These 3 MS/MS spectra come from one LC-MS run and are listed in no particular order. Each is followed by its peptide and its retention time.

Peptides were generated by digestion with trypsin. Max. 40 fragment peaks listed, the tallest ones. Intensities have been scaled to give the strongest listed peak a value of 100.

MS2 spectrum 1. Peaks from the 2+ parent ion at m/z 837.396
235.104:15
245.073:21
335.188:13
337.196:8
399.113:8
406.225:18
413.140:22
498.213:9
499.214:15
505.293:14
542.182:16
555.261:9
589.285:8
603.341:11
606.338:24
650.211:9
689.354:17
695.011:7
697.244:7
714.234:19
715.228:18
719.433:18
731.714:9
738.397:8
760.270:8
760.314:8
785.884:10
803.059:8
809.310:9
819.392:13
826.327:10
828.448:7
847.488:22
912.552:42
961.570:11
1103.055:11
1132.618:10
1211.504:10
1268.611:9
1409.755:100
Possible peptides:
1. [Gln->pyro-Glu]-QWDEGDLQLTVASTK (confidence 99%)
Assignments:
* 335.188 = y3
* 406.225 = y4
* 413.140 = b3
* 505.293 = y5
* 542.182 = b4
* 606.338 = y6
* 714.234 = b6
* 719.433 = y7
* 809.310 = b7-H2O
* 847.488 = y8
* 1132.618 = y11
Retention time: 68.7 min

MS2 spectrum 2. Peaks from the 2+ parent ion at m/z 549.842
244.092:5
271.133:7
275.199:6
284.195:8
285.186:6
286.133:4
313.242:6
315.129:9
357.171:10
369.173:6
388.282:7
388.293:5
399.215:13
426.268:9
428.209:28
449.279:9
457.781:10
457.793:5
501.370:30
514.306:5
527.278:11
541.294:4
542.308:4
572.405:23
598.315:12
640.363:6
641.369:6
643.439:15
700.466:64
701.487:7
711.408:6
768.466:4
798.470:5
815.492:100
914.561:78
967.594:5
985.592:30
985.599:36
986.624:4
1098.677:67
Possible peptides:
1. IAVDGAALLKK (confidence 99%)
Assignments:
* 244.092 = int(DGA)
* 284.195 = b3
* 315.129 = int(DGAA)
* 388.293 = y3
* 457.781 = y9^2+
* 501.370 = y4
* 527.278 = b6
* 572.405 = y5
* 598.315 = b7
* 643.439 = y6
* 700.466 = y7
* 798.470 = y8-NH3
* 815.492 = y8
* 914.561 = y9
* 967.594 = y10-H2O
* 985.599 = y10
* 1098.677 = prec
Retention time: 27.9 min

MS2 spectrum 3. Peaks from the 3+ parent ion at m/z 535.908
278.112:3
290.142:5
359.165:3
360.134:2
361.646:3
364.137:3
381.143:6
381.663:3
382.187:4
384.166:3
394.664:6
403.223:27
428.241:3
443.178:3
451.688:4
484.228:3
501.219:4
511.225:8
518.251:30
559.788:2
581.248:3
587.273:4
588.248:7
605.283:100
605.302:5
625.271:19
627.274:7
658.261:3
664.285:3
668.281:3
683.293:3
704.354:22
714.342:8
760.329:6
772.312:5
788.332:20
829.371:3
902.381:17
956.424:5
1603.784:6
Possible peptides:
1. MIHENYNVSDLDR (confidence 99%)
Assignments:
* 278.112 = int(NY)
* 290.142 = y2
* 382.187 = b3
* 394.664 = b6^2+
* 403.223 = y3
* 443.178 = b7-NH3^2+
* 451.688 = b7^2+
* 501.219 = b8^2+
* 511.225 = b4
* 518.251 = y4
* 587.273 = y5-H2O
* 588.248 = y5-NH3
* 605.283 = y5
* 625.271 = b5
* 704.354 = y6
* 788.332 = b6
* 902.381 = b7
Retention time: 26.2 min